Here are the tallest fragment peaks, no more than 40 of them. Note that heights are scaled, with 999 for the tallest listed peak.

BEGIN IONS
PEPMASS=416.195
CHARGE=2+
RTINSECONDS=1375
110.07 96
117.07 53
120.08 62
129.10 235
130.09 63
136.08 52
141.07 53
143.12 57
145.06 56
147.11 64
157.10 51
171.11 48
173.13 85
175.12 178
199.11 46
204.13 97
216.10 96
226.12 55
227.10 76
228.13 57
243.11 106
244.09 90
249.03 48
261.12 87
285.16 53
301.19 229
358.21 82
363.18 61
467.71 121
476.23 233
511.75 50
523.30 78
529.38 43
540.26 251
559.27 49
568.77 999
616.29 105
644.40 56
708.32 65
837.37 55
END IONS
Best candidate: SQE(+57.02)EPGK [very low, 15%]; else SQEE(+57.02)PGK [very low, 15%]; else (+57.02)-SQEEPGK [very low, 10%]; else none of these [low, 60%]
The doubt is over which residue is modified.
Measured neutral mass: 830.375 Da
Annotation (first sequence): 147.11: y1; 204.13: y2; 301.19: y3; 616.29: y5; 216.10: b2; 129.10: y1-H2O; 130.09: y1-NH3

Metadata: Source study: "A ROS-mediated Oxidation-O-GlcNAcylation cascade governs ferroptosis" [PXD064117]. This one is from Homo sapiens. Recorded for this sample: material: immunoprecipitated FOXK2 protein; extract: FOXK2 immunoprecipitation, S-Trap digest. Peptides were generated by digestion with trypsin. The instrument was Orbitrap Fusion Lumos, and the fragmentation method was HCD.